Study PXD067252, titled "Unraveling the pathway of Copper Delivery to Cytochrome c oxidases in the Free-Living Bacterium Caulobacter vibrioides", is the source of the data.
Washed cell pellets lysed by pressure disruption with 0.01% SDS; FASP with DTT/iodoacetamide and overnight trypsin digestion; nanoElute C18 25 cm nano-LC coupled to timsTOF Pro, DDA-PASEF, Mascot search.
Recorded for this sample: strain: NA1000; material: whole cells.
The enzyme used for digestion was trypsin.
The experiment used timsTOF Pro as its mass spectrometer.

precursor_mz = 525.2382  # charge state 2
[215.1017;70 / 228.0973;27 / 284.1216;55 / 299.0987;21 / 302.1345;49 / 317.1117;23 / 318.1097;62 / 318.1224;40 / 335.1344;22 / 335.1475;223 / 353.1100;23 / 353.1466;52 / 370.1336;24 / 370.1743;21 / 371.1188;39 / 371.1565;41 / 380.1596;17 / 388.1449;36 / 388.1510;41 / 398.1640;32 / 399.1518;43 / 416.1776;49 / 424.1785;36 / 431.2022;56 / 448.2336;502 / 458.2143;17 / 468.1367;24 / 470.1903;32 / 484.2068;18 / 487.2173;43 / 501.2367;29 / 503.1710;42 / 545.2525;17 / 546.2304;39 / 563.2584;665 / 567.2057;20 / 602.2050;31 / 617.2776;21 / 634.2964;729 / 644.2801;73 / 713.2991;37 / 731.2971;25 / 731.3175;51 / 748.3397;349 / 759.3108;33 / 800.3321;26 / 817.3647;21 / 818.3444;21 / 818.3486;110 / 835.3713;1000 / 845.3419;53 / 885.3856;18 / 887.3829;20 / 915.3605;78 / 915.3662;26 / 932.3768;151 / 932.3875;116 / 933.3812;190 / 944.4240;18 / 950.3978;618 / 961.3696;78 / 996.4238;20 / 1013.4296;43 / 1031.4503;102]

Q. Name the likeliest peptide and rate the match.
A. VDSNADIC[+57.0215]R - very strong, 99%

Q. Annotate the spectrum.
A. 215.1017 (b(2)), 284.1216 (b(3)-H2O), 302.1345 (b(3)), 318.1224 (y(2)-NH3), 335.1475 (y(2)), 388.1449 (int DSNA), 398.1640 (b(4)-H2O), 399.1518 (b(4)-NH3), 416.1776 (b(4)), 431.2022 (y(3)-NH3), 448.2336 (y(3)), 470.1903 (b(5)-NH3), 487.2173 (b(5)), 545.2525 (y(4)-H2O), 546.2304 (y(4)-NH3), 563.2584 (y(4)), 634.2964 (y(5)), 731.3175 (y(6)-NH3), 748.3397 (y(6)), 817.3647 (y(7)-H2O), 818.3444 (y(7)-NH3), 835.3713 (y(7)), 932.3875 (y(8)-H2O), 933.3812 (y(8)-NH3), 950.3978 (y(8))

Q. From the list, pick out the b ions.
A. b2, b3, b4 and b5.